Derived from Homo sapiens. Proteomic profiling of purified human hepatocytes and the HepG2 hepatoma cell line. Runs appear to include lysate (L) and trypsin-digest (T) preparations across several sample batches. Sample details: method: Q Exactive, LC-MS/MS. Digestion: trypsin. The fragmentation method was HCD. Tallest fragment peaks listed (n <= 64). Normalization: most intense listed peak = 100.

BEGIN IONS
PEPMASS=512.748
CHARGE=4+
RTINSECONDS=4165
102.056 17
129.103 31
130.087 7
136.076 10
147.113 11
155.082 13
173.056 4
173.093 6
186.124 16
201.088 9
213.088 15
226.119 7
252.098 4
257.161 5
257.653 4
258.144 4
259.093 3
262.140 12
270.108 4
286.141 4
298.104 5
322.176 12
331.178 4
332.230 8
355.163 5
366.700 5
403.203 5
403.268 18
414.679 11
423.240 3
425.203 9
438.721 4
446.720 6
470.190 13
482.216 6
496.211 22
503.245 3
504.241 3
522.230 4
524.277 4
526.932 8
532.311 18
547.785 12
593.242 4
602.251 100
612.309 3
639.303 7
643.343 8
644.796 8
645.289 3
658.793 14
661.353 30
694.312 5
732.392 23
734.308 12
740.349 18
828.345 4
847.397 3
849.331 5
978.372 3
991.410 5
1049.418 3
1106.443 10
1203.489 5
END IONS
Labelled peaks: 147.113: y(1) | 332.230: y(3) | 403.268: y(4) | 532.311: y(5) | 661.353: y(6) | 331.178: y(6)^2 | 732.392: y(7) | 366.700: y(7)^2 | 423.240: y(8)^2 | 526.932: y(14)^3 | 155.082: b(2) | 226.119: b(3) | 355.163: b(4) | 470.190: b(5) | 828.345: b(8) | 414.679: b(8)^2 | 991.410: b(9) | 496.211: b(9)^2 | 1203.489: b(11) | 602.251: b(11)^2 | 658.793: b(12)^2 | 694.312: b(13)^2 | 129.103: y(1)-18 | 130.087: y(1)-17 | 257.653: y(5)-18^2 | 258.144: y(5)-17^2 | 643.343: y(6)-18 | 322.176: y(6)-18^2 | 593.242: b(11)-18^2 | 173.093: internal AE-28 | 186.124: internal GK | 201.088: internal AE | 213.088: internal PD | 257.161: internal AGK | 259.093: internal EE | 522.230: internal SRDY | 102.056: imm(E) | 136.076: imm(Y)
Proposed peptide: PGAEN(+0.98)SRDYPDLAEEAGKK
Match confidence: confident
Not ruled out: none
Formula: C86H134N24O34
Theoretical neutral mass: 2046.9494 Da
Protein: Sterol carrier protein 2 (SCP2, P22307)
Protein positions: 27-45
Organism: Homo sapiens
Measured neutral mass: 2046.963 Da
Order taken from the database: P1-G2, S6-D8, P10-D11, G17-K18